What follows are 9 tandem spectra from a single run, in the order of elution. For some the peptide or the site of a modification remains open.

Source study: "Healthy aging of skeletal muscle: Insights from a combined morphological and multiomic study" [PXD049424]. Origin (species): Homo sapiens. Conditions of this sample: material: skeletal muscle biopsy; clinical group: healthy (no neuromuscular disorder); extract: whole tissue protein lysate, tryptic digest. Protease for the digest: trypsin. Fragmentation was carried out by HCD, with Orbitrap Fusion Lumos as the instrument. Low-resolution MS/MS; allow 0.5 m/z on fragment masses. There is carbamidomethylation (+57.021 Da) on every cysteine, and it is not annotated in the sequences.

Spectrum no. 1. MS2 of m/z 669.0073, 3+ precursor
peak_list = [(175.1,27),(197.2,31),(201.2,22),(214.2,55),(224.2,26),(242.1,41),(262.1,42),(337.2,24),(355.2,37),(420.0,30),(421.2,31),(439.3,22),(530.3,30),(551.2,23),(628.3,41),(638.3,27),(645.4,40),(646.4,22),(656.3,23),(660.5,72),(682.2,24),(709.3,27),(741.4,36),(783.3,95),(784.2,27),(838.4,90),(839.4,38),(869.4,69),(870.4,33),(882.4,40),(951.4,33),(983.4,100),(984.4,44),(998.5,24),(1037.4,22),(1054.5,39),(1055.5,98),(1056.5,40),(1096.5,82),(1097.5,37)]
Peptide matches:
- KHADSVAELGE(-h2o)QIDNLQR, probability 35%
Identified fragments:
  175.1 y1
  530.3 y4
  645.4 y5
  1054.5 y9
  337.2 b3
  638.3 b6
  709.3 b7
  355.2 b7^2+
  838.4 b8
  420.0 b8^2+
  951.4 b9
  1037.4 y9-NH3
  551.2 b11-H2O^2+
  646.4 y5 isotope
  839.4 b8 isotope

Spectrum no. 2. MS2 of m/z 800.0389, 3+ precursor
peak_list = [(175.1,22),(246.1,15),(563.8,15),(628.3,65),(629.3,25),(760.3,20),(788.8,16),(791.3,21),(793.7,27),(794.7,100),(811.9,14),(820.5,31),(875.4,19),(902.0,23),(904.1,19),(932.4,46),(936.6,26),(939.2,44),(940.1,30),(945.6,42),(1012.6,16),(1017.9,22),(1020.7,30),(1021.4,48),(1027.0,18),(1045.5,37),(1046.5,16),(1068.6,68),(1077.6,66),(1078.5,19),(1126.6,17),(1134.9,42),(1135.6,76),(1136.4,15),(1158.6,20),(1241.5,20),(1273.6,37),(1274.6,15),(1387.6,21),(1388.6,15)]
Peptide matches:
- GADDDRPSWRNTDDDRPPRR as its M+1 isotope, probability 50%
Identified fragments:
  175.1 y1
  1241.5 y10
  1077.6 y17^2+
  1134.9 y18^2+
  875.4 y14-H2O^2+
  1068.6 y17-H2O^2+
  793.7 parent-H2O^3+

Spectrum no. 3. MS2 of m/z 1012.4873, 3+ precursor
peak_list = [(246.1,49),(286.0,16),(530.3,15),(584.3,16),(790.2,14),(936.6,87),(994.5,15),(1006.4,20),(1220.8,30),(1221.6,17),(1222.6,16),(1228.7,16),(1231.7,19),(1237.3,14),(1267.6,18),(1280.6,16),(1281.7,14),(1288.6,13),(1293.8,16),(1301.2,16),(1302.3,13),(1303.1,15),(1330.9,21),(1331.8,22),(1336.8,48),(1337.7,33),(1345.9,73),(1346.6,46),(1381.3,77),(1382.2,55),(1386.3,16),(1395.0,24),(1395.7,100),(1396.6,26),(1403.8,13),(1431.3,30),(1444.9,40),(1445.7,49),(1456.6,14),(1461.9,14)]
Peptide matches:
- IDGYITSYREEEQPADRWTEYSVVK as its M+1 isotope, probability 90%
Identified fragments:
  246.1 y2
  584.3 y9^2+
  790.2 y13^2+
  1237.3 y20^2+
  1293.8 y21^2+
  1403.8 y23^2+
  286.0 b3
  1456.6 b12
  1220.8 b20^2+
  1345.9 b22^2+
  1444.9 b24^2+
  994.5 y8-NH3
  1386.3 b23-H2O^2+
  1395.0 b23^2+ or y23-H2O^2+
  1006.4 parent-H2O^3+

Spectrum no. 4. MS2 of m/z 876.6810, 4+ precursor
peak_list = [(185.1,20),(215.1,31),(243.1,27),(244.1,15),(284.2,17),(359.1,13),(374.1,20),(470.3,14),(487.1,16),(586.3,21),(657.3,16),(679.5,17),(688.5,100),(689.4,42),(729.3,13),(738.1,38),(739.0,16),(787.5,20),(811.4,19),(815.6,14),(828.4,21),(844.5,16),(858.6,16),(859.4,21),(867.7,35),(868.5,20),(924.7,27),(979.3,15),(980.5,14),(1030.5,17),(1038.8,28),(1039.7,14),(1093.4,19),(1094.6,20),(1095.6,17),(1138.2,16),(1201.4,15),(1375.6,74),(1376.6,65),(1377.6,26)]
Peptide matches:
- IEPSSSQVAEGQTLDLNCVVPGQSHAQVTWHK as its M+1 isotope, probability 85%
Identified fragments:
  284.2 y2
  470.3 y3
  1093.4 y9
  1375.6 y12
  688.5 y12^2+
  738.1 y13^2+
  787.5 y14^2+
  867.7 y15^2+
  924.7 y16^2+
  1038.8 y18^2+
  243.1 b2
  729.3 b7
  828.4 b8
  811.4 b8-NH3
  215.1 a2
  1376.6 y12 isotope

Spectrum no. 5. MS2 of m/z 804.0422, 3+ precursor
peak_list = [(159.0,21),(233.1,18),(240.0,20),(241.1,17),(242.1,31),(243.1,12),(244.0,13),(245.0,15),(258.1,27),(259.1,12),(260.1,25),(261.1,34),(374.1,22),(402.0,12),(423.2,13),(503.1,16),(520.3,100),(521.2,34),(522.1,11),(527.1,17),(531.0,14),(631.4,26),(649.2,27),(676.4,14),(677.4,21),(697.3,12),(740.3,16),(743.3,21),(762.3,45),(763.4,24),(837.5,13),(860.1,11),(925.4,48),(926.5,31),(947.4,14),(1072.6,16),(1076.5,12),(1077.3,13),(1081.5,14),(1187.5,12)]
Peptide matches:
- EQWTKYEEEN(deam)FYLEPYLK, probability 95%
Identified fragments:
  260.1 y2
  423.2 y3
  520.3 y4
  261.1 y4^2+
  649.2 y5
  762.3 y6
  925.4 y7
  1072.6 y8
  1187.5 y9
  258.1 b2
  743.3 b11^2+
  242.1 y2-H2O
  240.0 b2-H2O
  527.1 b4-H2O
  947.4 b7-H2O
  1077.3 b8-NH3 or y16^2+
  159.0 immonium W
  521.2 y4 isotope
  763.4 y6 isotope
  926.5 y7 isotope

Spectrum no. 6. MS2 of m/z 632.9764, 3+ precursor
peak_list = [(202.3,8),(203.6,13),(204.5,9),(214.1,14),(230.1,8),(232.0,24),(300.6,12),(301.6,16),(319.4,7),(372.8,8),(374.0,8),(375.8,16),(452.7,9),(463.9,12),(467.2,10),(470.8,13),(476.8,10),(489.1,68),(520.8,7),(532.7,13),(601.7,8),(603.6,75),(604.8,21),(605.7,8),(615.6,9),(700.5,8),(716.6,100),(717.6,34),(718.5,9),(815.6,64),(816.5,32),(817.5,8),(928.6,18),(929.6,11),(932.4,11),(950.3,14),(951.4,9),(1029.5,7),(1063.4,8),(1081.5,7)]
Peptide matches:
- TESYPDSSTLVIDIAER as its M+1 isotope, probability 35%
Identified fragments:
  603.6 y5
  716.6 y6
  815.6 y7
  928.6 y8
  1029.5 y9
  1081.5 b10
  604.8 y5 isotope
  717.6 y6 isotope
  816.5 y7 isotope
  929.6 y8 isotope

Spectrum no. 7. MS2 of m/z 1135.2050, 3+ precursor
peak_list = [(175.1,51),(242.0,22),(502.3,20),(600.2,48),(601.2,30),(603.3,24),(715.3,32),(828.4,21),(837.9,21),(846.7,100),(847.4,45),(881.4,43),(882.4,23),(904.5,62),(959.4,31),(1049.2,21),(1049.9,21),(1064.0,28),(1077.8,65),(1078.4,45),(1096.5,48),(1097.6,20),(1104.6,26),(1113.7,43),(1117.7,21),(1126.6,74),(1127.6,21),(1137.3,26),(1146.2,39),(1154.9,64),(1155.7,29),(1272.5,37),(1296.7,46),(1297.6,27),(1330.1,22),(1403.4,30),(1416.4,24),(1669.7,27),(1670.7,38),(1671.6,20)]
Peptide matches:
- TNPGSVFDYDPAEDNIQSR(cit)SLHMINVQAQR, probability 10%
- TN(deam)PGSVFDYDPAEDNIQSRSLHMINVQAQR, probability 10%
- TNPGSVFDYDPAEDN(deam)IQSRSLHMINVQAQR, probability 5%
- TNPGSVFDYDPAEDNIQ(deam)SRSLHMINVQAQR, probability 5%
The fragments leave the site open.
Identified fragments (best match):
  175.1 y1
  502.3 y4
  715.3 y6
  828.4 y7
  959.4 y8
  1296.7 y11
  1078.4 y9-H2O or b10-H2O
  1096.5 y9 or b10
  1154.9 y20^2+ or b21^2+
  1297.6 y11 isotope

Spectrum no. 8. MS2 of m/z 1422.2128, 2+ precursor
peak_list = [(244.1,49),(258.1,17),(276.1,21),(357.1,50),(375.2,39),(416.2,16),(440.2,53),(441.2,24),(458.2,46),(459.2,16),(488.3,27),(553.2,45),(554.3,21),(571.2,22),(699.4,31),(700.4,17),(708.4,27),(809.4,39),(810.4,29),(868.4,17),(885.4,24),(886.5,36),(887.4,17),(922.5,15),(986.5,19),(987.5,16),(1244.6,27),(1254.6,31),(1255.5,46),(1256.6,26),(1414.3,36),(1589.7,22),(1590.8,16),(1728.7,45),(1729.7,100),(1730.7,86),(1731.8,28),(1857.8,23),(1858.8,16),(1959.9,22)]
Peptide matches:
- NEITLQ(deam)WTKPVYDGGSMITGYIVEK, probability 40%
- NEITLQWTKPVYDGGSMITGYIVEK as its M+1 isotope, probability 5%
The 1 Da shift has two readings: isotope or deamidation.
Identified fragments (best match):
  276.1 y2
  375.2 y3
  488.3 y4
  708.4 y6
  809.4 y7
  922.5 y8
  1254.6 y12
  1728.7 y16
  1244.6 y22^2+
  244.1 b2
  357.1 b3
  458.2 b4
  571.2 b5
  886.5 b7
  987.5 b8
  1589.7 b13
  258.1 y2-H2O
  440.2 b4-H2O
  553.2 b5-H2O
  868.4 b7-H2O
  459.2 b4 isotope
  887.4 b7 isotope
  1590.8 b13 isotope

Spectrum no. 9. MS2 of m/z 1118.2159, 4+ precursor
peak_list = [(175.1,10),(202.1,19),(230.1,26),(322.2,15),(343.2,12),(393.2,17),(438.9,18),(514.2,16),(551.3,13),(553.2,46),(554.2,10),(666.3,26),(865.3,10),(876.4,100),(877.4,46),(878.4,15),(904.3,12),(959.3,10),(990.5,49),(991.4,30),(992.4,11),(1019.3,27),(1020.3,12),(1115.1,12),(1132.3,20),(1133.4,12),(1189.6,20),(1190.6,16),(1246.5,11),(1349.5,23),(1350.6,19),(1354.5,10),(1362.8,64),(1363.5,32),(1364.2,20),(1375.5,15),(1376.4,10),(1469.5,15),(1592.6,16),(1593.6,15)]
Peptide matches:
- NVIGGFECTCEEGFEP(ox)GPMMTCEDINECAQNPLLCAFR as its M+1 isotope, probability 65%
- NVIGGFECTCEEGFEPGPMM(ox)TCEDINECAQNPLLCAFR as its M+1 isotope, probability 5%
- NVIGGFECTCEEGFEPGPM(ox)MTCEDINECAQNPLLCAFR as its M+1 isotope, probability 5%
The fragments leave the site open.
Identified fragments (best match):
  175.1 y1
  322.2 y2
  393.2 y3
  553.2 y4
  666.3 y5
  876.4 y7
  438.9 y7^2+
  990.5 y8
  1189.6 y10
  1349.5 y11
  865.3 b15^2+
  1592.6 y13 or y27-H2O^2+
  554.2 y4 isotope
  877.4 y7 isotope
  991.4 y8 isotope
  1190.6 y10 isotope
  1350.6 y11 isotope